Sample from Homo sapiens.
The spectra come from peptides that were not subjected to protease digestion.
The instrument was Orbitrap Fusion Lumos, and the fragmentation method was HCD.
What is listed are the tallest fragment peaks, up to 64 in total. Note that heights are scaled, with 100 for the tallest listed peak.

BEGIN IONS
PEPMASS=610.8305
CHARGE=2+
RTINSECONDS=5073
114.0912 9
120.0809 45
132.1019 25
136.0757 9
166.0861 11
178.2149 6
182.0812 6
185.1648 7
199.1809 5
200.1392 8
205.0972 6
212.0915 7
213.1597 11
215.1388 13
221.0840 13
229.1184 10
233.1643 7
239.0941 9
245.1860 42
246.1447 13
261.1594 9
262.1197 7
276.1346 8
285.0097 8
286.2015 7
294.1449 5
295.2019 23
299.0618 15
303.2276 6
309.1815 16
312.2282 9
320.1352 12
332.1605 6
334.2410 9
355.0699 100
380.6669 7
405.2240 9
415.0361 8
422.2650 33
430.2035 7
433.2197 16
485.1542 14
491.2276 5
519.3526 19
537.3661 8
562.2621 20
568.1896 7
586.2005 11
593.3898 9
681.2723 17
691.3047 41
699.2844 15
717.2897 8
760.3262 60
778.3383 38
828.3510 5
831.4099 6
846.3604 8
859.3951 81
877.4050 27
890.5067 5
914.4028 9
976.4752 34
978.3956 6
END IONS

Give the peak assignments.
m/z 114.0912: y(1)-H2O
m/z 132.1019: y(1)
m/z 245.1860: y(2)
m/z 312.2282: internal VVL
m/z 320.1352: b(3)
m/z 380.6669: b(7)-H2O++
m/z 405.2240: a(4)
m/z 430.2035: b(8)-H2O++
m/z 433.2197: b(4)
m/z 562.2621: b(5)
m/z 691.3047: b(6)
m/z 760.3262: b(7)-H2O
m/z 778.3383: b(7)
m/z 859.3951: b(8)-H2O
m/z 877.4050: b(8)
m/z 976.4752: b(9)

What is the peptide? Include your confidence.
(pyro)-QHAIEESVVLI [95%]